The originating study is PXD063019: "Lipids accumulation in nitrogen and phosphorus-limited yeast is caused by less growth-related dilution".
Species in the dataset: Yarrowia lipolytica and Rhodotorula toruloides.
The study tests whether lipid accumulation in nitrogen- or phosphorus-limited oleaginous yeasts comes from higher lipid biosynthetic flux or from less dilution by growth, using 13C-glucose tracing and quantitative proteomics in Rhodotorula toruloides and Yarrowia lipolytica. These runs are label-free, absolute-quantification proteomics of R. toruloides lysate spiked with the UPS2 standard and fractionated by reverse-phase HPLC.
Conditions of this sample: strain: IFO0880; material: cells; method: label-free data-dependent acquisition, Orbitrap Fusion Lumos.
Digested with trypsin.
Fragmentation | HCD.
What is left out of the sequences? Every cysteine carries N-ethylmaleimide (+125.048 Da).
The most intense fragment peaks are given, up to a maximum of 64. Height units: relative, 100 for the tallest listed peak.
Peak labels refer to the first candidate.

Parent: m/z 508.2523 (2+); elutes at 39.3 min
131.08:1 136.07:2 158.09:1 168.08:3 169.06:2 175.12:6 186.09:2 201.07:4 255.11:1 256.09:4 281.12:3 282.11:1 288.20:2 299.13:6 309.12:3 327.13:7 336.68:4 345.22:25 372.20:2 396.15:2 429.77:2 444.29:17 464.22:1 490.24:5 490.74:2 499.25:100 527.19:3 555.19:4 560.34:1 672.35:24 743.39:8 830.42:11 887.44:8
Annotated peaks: y1 at 175.12, y2 at 288.20, y3 at 345.22, y4 at 444.29, y5 at 672.35, y5++ at 336.68, y6 at 743.39, y6++ at 372.20, y7 at 830.42, y8 at 887.44, b2 at 186.09, b2-H2O at 168.08, b2-NH3 at 169.06, b3-H2O at 255.11, b3-NH3 at 256.09, b4-NH3 at 327.13, b5-NH3 at 555.19, a2 at 158.09, precursor-H2O++ at 499.25
Candidates, best first:
1) QGSACVGLR (prob. 99%)
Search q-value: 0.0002; Residues whose order the peaks leave open: none